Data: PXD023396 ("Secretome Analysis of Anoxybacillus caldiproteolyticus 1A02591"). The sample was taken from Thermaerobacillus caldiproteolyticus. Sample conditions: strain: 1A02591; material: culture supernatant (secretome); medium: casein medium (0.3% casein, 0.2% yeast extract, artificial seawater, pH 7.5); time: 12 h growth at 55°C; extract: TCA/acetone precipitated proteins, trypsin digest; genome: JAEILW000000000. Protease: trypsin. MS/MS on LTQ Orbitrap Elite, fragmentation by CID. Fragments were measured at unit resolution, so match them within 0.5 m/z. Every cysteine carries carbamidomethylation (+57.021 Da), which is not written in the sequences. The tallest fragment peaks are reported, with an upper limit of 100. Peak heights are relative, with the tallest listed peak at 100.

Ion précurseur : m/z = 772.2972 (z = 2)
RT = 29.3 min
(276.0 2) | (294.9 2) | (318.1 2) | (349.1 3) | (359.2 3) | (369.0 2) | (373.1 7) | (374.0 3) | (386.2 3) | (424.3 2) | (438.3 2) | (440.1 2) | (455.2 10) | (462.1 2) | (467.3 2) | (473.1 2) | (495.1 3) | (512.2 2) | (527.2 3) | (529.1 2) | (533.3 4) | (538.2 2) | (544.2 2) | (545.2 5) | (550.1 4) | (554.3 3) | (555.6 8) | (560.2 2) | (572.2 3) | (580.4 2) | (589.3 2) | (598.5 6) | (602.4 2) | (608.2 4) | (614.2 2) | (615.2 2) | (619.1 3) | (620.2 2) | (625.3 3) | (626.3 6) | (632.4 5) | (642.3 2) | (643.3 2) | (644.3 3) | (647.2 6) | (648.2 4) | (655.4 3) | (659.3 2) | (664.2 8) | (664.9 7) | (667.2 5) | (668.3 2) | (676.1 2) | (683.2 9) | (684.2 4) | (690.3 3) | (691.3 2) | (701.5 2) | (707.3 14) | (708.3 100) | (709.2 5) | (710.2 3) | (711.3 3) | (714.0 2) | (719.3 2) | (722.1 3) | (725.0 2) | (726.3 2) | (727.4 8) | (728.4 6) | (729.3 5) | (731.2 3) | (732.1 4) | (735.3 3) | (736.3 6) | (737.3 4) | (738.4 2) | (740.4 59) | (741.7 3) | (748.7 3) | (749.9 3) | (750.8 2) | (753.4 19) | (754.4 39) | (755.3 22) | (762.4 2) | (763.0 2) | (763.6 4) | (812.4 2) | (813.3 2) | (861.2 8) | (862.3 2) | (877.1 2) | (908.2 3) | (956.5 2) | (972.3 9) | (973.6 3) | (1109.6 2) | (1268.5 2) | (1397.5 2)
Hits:
* TDMSHCEPYM(ox)EK (90%)
Theoretical neutral mass: 1542.5789 Da
Mass error: +0.6 ppm
Backbone bonds with an ion: 4 of 11
Source protein: Phosphoglycerol transferase MdoB-like AlkP superfamily enzyme (HNR31_000223, A0A7W0BWI9)
Residues: 586-597
Organism: Thermaerobacillus caldiproteolyticus
Labelled peaks: {"544.2": "a5", "572.2": "b5", "683.2": "y5", "684.2": "y5 13C", "732.1": "b6", "861.2": "b7", "862.3": "b7 13C", "972.3": "y7", "1397.5": "b11"}